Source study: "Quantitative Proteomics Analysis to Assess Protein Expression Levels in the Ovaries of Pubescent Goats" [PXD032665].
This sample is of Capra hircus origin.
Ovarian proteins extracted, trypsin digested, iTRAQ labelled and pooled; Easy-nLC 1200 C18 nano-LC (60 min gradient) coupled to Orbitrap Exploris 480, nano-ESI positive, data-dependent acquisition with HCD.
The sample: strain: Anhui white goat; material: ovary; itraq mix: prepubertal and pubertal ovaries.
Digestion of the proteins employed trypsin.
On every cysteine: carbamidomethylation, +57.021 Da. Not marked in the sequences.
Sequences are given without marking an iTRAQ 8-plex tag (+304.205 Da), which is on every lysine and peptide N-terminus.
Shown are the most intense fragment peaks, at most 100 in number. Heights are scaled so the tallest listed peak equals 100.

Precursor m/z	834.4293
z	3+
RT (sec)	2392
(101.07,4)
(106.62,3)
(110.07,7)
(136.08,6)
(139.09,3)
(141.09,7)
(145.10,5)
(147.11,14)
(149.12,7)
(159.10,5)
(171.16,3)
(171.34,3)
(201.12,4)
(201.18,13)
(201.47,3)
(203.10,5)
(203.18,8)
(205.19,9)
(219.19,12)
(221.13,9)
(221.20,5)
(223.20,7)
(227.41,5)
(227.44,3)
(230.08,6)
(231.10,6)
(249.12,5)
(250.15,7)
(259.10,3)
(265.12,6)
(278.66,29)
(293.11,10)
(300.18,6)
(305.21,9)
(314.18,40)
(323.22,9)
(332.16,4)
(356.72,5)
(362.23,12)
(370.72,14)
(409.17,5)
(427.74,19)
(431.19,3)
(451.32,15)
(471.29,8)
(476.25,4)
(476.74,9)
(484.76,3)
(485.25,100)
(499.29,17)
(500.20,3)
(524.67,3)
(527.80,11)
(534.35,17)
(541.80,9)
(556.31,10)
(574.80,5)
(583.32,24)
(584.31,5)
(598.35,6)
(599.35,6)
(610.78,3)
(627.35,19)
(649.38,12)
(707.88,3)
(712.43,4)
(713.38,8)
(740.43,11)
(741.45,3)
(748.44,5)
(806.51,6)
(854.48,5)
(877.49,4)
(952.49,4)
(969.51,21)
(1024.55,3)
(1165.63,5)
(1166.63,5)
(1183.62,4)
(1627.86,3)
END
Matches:
1. GHGAINDLTFTEEVDM[Oxidation]K [near certain, 99%]
Share of listed intensity explained: 68% | Cleavages seen: 12 of 16 | Observed mass: 2500.266 Da
Peak assignments: [(485.25, "b7++"), (314.18, "b4++"), (278.66, "b3++"), (583.32, "b9-H2O++"), (969.51, "b7"), (627.35, "b4"), (427.74, "b6++"), (534.35, "y2-CH4SO"), (499.29, "b2"), (451.32, "y1"), (370.72, "b5++"), (649.38, "y3-CH4SO"), (362.23, "b1"), (740.43, "b5"), (556.31, "b3"), (305.21, "tag ion"), (221.13, "int. TF-CO"), (476.74, "b7-NH3++"), (541.80, "b8++"), (471.29, "a2"), (713.38, "y3"), (250.15, "b2++"), (110.07, "imm(H)"), (599.35, "a4"), (230.08, "int. ND"), (598.35, "y2"), (231.10, "int. TE"), (748.44, "y4-CH4SO"), (1166.63, "b9-H2O iso1"), (203.10, "int. TE-CO"), (249.12, "int. TF"), (1165.63, "b9-H2O"), (854.48, "b6"), (877.49, "y5-CH4SO"), (1183.62, "b9"), (476.25, "b7-H2O++"), (707.88, "b11-NH3++")]